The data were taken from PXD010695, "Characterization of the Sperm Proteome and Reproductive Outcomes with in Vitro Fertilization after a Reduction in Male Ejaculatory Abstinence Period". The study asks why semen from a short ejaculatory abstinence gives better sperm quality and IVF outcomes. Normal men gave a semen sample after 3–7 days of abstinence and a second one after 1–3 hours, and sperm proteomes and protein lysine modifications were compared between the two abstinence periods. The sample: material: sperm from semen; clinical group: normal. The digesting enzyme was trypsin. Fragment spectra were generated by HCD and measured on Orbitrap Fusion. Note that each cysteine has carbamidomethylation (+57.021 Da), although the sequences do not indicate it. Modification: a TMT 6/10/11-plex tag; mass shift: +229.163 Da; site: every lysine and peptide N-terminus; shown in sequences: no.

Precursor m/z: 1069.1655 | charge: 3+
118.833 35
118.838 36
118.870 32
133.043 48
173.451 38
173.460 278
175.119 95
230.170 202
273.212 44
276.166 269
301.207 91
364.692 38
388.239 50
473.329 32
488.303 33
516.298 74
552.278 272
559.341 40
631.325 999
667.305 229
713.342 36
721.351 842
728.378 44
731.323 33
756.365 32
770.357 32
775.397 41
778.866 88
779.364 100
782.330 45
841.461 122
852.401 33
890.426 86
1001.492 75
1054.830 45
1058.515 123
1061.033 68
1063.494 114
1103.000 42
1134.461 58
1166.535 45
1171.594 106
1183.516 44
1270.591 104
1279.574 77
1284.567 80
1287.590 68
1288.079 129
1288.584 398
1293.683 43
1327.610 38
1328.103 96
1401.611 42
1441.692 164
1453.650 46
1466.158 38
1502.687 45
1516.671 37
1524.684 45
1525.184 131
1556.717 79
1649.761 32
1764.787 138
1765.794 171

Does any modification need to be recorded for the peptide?
Yes: deamidation on N14.

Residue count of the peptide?
24 amino acid residues.

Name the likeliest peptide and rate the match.
ASQDPLCGLCGNFN(deam)GNMKDDFETR
Estimated confidence: 0.99
Also possible: none close

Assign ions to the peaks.
133.04 = immonium C(cam), 175.12 = y1, 230.17 = cleaved tag, 273.21 = a1, 276.17 = y2, 301.21 = b1, 388.24 = b2, 488.30 = a3, 516.30 = b3, 552.28 = y4, 631.33 = b4, 667.31 = y5, 721.35 = y10^2+, 728.38 = b5, 770.36 = y11-NH3^2+, 778.87 = y11^2+, 779.36 = y11^2+ isotope, 782.33 = y6, 841.46 = b6, 852.40 = y12^2+, 1001.49 = b7, 1058.52 = b8, 1063.49 = prec-NH3^3+, 1103.00 = y17^2+, 1171.59 = b9, 1279.57 = y20-NH3^2+, 1288.08 = y20^2+, 1327.61 = b20^2+, 1328.10 = b20^2+ isotope, 1441.69 = y10, 1502.69 = b12, 1556.72 = y11, 1649.76 = b13, 1764.79 = b14, 1765.79 = b14 isotope